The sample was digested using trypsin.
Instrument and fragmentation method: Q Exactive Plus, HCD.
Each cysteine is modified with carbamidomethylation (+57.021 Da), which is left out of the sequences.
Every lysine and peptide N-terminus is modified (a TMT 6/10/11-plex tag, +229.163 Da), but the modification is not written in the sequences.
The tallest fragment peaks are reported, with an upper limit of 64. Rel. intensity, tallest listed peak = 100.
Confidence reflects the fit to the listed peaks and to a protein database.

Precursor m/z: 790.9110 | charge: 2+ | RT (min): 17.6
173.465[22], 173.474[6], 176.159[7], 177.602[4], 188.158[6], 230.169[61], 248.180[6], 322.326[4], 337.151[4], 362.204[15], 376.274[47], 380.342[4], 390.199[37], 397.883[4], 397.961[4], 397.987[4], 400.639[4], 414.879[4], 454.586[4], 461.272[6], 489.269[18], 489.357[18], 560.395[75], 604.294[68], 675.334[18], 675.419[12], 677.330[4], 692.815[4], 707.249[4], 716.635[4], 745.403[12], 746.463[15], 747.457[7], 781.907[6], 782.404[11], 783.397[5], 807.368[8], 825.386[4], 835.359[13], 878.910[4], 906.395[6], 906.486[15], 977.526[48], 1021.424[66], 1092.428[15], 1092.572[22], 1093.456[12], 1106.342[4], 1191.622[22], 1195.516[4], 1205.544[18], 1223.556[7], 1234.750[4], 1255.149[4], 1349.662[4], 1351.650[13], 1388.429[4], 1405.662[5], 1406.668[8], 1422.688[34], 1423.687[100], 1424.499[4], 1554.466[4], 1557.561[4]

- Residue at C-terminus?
  K, that is, lysine.

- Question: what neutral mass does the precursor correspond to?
  1579.807 Da, from (m/z − 1.00728) × 2.

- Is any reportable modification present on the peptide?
  No.

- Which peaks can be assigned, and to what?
  376.274 y(1) +K
489.357 y(2) +L
560.395 y(3) +A
675.419 y(4) +D
746.463 y(5) +A
906.486 y(6) +C
977.526 y(7) +A
1191.622 y(9) +VD
390.199 b(1) +C
489.269 b(2) +V
604.294 b(3) +D
675.334 b(4) +A
835.359 b(5) +C
906.395 b(6) +A
1021.424 b(7) +D
1205.544 b(9) +AL
362.204 a(1)
461.272 a(2)
807.368 a(5)
781.907 precursor-H2O++
782.404 precursor-NH3++
230.169 tag ion

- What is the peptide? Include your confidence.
  #1 CVDACADALK, firm

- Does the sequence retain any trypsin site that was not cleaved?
  None present.

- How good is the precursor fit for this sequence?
  The deviation from the calculated m/z of 790.9125 is -1.9 ppm.

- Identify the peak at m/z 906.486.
  That peak, m/z 906.486, is y(6): the last 6 residues (CADALK), charge 1+.